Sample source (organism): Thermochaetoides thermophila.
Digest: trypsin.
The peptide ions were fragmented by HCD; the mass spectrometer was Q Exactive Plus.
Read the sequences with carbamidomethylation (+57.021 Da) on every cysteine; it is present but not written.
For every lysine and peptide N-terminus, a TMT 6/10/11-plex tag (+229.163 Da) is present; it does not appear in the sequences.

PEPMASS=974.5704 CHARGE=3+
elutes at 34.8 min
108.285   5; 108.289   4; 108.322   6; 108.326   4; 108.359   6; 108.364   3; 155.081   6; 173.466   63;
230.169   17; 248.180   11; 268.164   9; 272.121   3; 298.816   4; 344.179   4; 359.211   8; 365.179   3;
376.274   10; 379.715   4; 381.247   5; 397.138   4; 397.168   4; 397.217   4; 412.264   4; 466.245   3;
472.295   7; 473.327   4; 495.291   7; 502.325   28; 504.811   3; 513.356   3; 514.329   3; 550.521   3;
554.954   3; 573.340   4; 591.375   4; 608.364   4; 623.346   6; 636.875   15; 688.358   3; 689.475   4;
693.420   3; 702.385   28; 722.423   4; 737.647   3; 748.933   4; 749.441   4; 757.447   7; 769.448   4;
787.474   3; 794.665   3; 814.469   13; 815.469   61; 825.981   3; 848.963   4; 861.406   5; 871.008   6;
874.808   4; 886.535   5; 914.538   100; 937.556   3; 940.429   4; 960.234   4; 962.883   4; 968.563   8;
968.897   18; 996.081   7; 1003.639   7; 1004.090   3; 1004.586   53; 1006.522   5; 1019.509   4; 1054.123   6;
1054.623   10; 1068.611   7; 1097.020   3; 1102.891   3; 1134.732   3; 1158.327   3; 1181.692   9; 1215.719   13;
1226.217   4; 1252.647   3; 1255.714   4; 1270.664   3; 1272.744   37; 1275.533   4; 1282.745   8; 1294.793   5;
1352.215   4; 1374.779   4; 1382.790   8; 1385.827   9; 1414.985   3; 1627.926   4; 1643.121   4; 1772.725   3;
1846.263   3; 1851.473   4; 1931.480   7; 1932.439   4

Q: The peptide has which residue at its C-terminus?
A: K = lysine.

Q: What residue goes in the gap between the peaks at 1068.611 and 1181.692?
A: The separation is 113.081, consistent with leucine or isoleucine (L/I) at residue mass 113.084.

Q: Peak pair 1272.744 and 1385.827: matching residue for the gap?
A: They sit 113.083 apart, and that matches leucine or isoleucine (L/I) (residue mass 113.084).

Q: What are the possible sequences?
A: ELTELVPGILNQLGPDSLASLRK
Posterior probability: 0.99

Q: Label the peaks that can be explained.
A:
155.081 → int PG
230.169 → intact tag
268.164 → int PGI
344.179 → int LTE
359.211 → b1
376.274 → y1
381.247 → int PGIL
472.295 → b2
495.291 → int PGILN
502.325 → y7^2
573.340 → b3
608.364 → y9^2
623.346 → int PGILNQ
636.875 → y10^2
693.420 → y11^2
702.385 → b4
748.933 → y12-NH3^2
749.441 → y12-NH3^2 M+1
757.447 → y12^2
787.474 → a5
814.469 → y13^2
815.469 → b5
871.008 → y14^2
914.538 → b6
968.563 → p-H2O^3
968.897 → p-NH3^3
996.081 → y17-NH3^2
1003.639 → y7
1004.586 → y17^2
1054.123 → y18^2
1054.623 → y18^2 M+1
1068.611 → b8
1181.692 → b9
1215.719 → y9
1255.714 → y10-NH3
1272.744 → y10
1385.827 → y11
1627.926 → y13

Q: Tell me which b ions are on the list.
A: b1, b2, b3, b4, b5, b6, b8 and b9.

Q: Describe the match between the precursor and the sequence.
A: The calculated m/z is 974.5740, so the error is -3.7 ppm.

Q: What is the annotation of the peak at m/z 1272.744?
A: The signal at m/z 1272.744 corresponds to y10, namely the last 10 residues (GPDSLASLRK), charge 1+.